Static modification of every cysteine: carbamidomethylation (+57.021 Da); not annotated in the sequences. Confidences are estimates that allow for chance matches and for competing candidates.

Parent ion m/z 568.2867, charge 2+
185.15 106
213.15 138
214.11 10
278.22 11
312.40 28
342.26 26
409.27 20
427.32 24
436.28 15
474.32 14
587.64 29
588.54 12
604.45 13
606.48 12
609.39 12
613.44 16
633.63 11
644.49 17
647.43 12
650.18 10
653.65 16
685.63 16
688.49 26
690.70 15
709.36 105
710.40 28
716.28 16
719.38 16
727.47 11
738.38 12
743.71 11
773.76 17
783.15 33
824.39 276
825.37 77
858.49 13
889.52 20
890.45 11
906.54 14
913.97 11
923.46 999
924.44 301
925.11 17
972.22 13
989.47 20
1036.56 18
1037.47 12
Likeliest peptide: VIVDWNMMK [0.99]
PTMs: none
Chemical formula: C51H82N12O13S2
Calculated monoisotopic mass: 1134.5566 Da
Precursor mass error: +2.0 ppm
Matched intensity: 78%
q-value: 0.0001
Neutral mass: 1134.559 Da
Order not shown by the fragments: V1-I2, W5-M8
Fragment annotation:
185.15  a(2)
213.15  b(2)
312.40  b(3)
427.32  b(4)
709.36  y(5)
824.39  y(6)
825.37  y(6) 13C
923.46  y(7)
924.44  y(7) 13C
989.47  b(8)

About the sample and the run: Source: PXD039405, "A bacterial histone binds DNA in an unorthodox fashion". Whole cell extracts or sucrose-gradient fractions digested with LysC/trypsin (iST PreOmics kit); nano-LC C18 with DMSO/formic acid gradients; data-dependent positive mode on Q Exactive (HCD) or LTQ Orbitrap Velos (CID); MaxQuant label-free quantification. The sample: organism: Bdellovibrio bacteriovorus; material: cells; extract: sucrose gradient top fraction (soluble cytosolic proteins); method: LTQ Orbitrap Velos, CID, 120 min stepped gradient. Proteolysis: trypsin. Fragmented by CID. Fragment m/z values are accurate only to about 0.5.